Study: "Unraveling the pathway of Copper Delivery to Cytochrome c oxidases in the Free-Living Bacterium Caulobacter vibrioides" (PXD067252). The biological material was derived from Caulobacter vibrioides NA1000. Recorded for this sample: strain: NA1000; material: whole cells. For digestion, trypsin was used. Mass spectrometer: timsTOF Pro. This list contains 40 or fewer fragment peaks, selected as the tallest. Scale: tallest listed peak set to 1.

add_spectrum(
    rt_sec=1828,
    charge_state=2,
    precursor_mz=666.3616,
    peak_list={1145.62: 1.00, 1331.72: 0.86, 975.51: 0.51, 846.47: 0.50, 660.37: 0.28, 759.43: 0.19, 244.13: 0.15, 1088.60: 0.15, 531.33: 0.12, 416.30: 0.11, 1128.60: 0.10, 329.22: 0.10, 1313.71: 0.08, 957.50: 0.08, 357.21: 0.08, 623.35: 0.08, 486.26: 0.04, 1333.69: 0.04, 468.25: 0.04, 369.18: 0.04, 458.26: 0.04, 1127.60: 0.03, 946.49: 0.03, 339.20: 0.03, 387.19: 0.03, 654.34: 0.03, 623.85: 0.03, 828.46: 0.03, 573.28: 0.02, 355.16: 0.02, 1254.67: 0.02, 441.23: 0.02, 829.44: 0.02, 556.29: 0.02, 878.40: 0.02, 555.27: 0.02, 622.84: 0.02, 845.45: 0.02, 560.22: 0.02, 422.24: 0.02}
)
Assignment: SVGLESVEDLKR
Probability correct: 99%
Elemental formula: C56H98N16O21
Explained intensity: 91%
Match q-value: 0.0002
Source protein: O-succinylhomoserine sulfhydrylase (metZ, A0A0H3C9I9)
Organism: Caulobacter vibrioides
Measured neutral mass: 1330.709 Da
Peak labels: {"y3": 416.30, "y4": 531.33, "y5": 660.37, "y6": 759.43, "y7": 846.47, "y8": 975.51, "y9": 1088.60, "y10": 1145.62, "y11++": 622.84, "b3": 244.13, "b4": 357.21, "b5": 486.26, "y7-H2O": 828.46, "y7-NH3": 829.44, "y8-H2O": 957.50, "y10-H2O": 1127.60, "y10-NH3": 1128.60, "b4-H2O": 339.20, "b5-H2O": 468.25, "b6-H2O": 555.27, "b7-H2O": 654.34, "a4": 329.22, "a5": 458.26, "precursor": 1331.72, "int GLES": 387.19}